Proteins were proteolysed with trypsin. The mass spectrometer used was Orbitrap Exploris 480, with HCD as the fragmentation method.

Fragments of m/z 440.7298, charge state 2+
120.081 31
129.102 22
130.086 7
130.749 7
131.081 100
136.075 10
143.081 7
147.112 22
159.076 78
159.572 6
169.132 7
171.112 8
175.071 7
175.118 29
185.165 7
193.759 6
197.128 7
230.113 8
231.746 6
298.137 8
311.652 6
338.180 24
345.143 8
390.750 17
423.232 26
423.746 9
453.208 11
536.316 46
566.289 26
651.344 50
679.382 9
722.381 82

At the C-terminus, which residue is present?
Arginine [R].

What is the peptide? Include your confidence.
1) SAADLFTR	99%

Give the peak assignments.
mz,ion
131.081,a2
722.381,y6
159.076,b2
651.344,y5
536.316,y4
120.081,imm F
175.118,y1
423.232,y3
230.113,b3
345.143,b4
143.081,internal AA

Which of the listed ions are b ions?
b2, b3 and b4.

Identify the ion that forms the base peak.
m/z 131.081: a2, the first 2 residues (SA), charge 1+, minus CO.

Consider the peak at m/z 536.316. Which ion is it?
m/z 536.316 is due to y4, that is, the last 4 residues (LFTR), charge 1+.